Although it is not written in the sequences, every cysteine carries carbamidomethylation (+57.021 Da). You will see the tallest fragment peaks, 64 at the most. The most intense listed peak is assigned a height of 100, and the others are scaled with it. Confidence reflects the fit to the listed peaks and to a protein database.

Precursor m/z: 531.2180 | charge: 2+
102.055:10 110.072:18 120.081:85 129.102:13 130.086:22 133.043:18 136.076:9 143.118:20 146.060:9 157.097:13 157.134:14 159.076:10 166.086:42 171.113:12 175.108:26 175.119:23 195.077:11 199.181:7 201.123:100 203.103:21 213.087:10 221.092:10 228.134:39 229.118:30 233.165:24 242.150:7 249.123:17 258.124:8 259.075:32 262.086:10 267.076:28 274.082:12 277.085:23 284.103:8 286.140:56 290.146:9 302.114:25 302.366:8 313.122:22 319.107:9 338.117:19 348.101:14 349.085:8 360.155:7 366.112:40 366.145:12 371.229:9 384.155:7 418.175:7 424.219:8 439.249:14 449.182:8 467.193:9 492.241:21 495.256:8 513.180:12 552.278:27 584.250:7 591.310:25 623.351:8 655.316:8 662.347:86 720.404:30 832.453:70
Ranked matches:
1. TTCTGVEM[Oxidation]F, probability 0.35
2. something unlisted, probability 0.65
Precursor neutral mass: 1060.421 Da
Peak labels:
102.055 10 Imm-E
110.072 18 unassigned
120.081 85 Imm-F
129.102 13 unassigned
130.086 22 unassigned
133.043 18 Imm-C(cam)
136.076 9 unassigned
143.118 20 unassigned
146.060 9 unassigned
157.097 13 unassigned
157.134 14 unassigned
159.076 10 unassigned
166.086 42 y1
171.113 12 unassigned
175.108 26 a2
175.119 23 unassigned
195.077 11 unassigned
199.181 7 unassigned
201.123 100 unassigned
203.103 21 b2
213.087 10 unassigned
221.092 10 unassigned
228.134 39 unassigned
229.118 30 unassigned
233.165 24 unassigned
242.150 7 unassigned
249.123 17 y2-CH4SO
258.124 8 unassigned
259.075 32 unassigned
262.086 10 unassigned
267.076 28 unassigned
274.082 12 unassigned
277.085 23 unassigned
284.103 8 unassigned
286.140 56 unassigned
290.146 9 unassigned
302.114 25 unassigned
302.366 8 unassigned
313.122 22 y2
319.107 9 unassigned
338.117 19 unassigned
348.101 14 unassigned
349.085 8 unassigned
360.155 7 unassigned
366.112 40 unassigned
366.145 12 unassigned
371.229 9 unassigned
384.155 7 unassigned
418.175 7 unassigned
424.219 8 unassigned
439.249 14 unassigned
449.182 8 unassigned
467.193 9 unassigned
492.241 21 unassigned
495.256 8 unassigned
513.180 12 unassigned
552.278 27 unassigned
584.250 7 unassigned
591.310 25 unassigned
623.351 8 unassigned
655.316 8 unassigned
662.347 86 unassigned
720.404 30 unassigned
832.453 70 unassigned

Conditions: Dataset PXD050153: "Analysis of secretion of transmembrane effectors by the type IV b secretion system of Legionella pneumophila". The sample is from Legionella pneumophila. Digested with trypsin. Mass spectrometer Q Exactive, fragmentation HCD.